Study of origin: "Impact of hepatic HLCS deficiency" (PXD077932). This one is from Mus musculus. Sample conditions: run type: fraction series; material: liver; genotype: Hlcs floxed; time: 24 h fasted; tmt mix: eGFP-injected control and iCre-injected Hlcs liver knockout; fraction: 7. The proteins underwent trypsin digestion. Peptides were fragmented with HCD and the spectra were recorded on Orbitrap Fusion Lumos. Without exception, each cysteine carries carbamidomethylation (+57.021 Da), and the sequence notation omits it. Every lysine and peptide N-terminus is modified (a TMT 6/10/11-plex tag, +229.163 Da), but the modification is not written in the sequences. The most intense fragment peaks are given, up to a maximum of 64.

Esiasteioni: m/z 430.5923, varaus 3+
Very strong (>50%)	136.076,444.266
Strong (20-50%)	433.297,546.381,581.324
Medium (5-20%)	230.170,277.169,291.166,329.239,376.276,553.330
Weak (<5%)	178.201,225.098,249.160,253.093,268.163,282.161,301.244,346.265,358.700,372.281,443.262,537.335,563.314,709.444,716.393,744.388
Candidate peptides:
  VDHYLGK, 0.99
Mods: only the fixed ones | Theoretical neutral mass: 1288.7545 Da | Error: +0.4 ppm | Intensity explained: 92% | Source protein: GDH/6PGL endoplasmic bifunctional protein (H6pd, Q8CFX1) | Order taken from the database: none
Marked peaks:
* 376.276 = y1
* 433.297 = y2
* 546.381 = y3
* 709.444 = y4
* 329.239 = b1
* 444.266 = b2
* 581.324 = b3
* 291.166 = b3^2
* 744.388 = b4
* 563.314 = b3-18
* 282.161 = b3-18^2
* 301.244 = a1
* 553.330 = a3
* 716.393 = a4
* 225.098 = int DH-28
* 253.093 = int DH
* 136.076 = Y immonium
* 230.170 = tag ion